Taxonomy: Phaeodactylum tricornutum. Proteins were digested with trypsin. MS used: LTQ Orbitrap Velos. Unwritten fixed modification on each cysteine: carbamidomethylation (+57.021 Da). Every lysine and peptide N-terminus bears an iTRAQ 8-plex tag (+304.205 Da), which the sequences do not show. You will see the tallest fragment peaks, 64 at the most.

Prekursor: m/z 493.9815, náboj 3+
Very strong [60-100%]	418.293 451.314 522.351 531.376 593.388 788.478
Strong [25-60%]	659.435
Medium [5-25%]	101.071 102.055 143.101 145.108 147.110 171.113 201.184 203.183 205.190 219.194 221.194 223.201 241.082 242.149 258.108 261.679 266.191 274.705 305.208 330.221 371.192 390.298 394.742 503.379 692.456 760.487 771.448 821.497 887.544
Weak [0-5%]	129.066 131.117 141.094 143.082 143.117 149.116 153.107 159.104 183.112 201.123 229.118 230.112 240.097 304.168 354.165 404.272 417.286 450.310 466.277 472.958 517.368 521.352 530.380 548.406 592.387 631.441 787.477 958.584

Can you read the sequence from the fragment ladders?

The precursor has m/z 493.9815 and charge 3+, which gives a neutral mass of 1478.923 Da.

The y series is read from the C-terminus and starts from water plus a proton (19.018):
y1 451.314: +432.296 = K(+304.21)
y2 522.351: +71.037 = A
y3 593.388: +71.037 = A
y4 692.456: +99.068 = V
y5 821.497: +129.041 = E
End of the y ladder to MH+: 658.43 = an open gap

b ions: N-terminus first, starting mass one proton (1.007):
b1 418.293: +417.286 = L/I with the terminal +304.21
b2 531.376: +113.083 = L/I
b3 659.435: +128.059 = Q
b4 788.478: +129.043 = E
b5 887.544: +99.066 = V
b6 958.584: +71.040 = A
MH+ minus water minus the last b ion: 503.34 = tentatively A + K(+304.21), order unknown

Record: peptide LIQEVAAK, matched; mass 1478.928 Da, calculated. The masses do not tell L from I, so that choice is not read from the ladders.

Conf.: 99%
Peak annotations: 788.478 b4, 418.293 b1, 593.388 y3, 531.376 b2, 522.351 y2, 451.314 y1, 659.435 b3, 258.108 int QE, 102.055 immonium E, 692.456 y4, 101.071 immonium Q, 305.208 whole tag, 887.544 b5, 821.497 y5, 242.149 int IQ, 261.679 y2²⁺, 371.192 int IQE, 503.379 a2, 771.448 b4-NH3, 390.298 a1, 171.113 int VA, 201.123 int EV-CO, 143.117 int VA-CO, 466.277 y6-H2O²⁺, 240.097 int QE-H2O, 229.118 int EV, 958.584 b6, 143.082 int AA, 230.112 int QE-CO, 631.441 a3